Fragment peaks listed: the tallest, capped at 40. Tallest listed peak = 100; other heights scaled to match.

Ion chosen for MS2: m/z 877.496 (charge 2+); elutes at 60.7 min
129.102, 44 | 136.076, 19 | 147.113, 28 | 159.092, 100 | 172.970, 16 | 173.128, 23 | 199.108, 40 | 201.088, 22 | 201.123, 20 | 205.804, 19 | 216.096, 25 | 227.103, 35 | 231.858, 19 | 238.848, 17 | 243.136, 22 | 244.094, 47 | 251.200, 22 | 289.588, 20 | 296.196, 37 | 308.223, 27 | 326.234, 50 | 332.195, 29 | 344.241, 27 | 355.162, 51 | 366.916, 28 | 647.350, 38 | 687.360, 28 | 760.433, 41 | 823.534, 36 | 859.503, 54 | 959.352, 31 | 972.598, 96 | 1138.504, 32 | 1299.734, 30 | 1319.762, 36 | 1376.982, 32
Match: LSPEQNLIVLSHYLK
Estimated confidence: probable
PTMs: none | Theoretical neutral mass: 1752.9774 Da | Share of listed intensity explained: 26% | Bond coverage: 5 of 14 | Observed mass: 1752.977 Da | Order taken from the database: L1-S2, P3-I8, S11-L14
Fragment annotation:
129.102, 44 <y1-H2O+> | 136.076, 19 <Y immonium> | 147.113, 28 <y1+> | 159.092, 100 <n/a> | 172.970, 16 <n/a> | 173.128, 23 <a2+> | 199.108, 40 <n/a> | 201.088, 22 <n/a> | 201.123, 20 <b2+> | 205.804, 19 <n/a> | 216.096, 25 <n/a> | 227.103, 35 <n/a> | 231.858, 19 <n/a> | 238.848, 17 <n/a> | 243.136, 22 <n/a> | 244.094, 47 <n/a> | 251.200, 22 <n/a> | 289.588, 20 <n/a> | 296.196, 37 <n/a> | 308.223, 27 <n/a> | 326.234, 50 <n/a> | 332.195, 29 <n/a> | 344.241, 27 <n/a> | 355.162, 51 <PEQ internal> | 366.916, 28 <n/a> | 647.350, 38 <y5+> | 687.360, 28 <n/a> | 760.433, 41 <y6+> | 823.534, 36 <n/a> | 859.503, 54 <y7+> | 959.352, 31 <n/a> | 972.598, 96 <n/a> | 1138.504, 32 <n/a> | 1299.734, 30 <n/a> | 1319.762, 36 <n/a> | 1376.982, 32 <n/a>

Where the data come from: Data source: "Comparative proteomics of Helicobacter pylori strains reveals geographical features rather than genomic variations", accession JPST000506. The enzyme used for digestion was trypsin.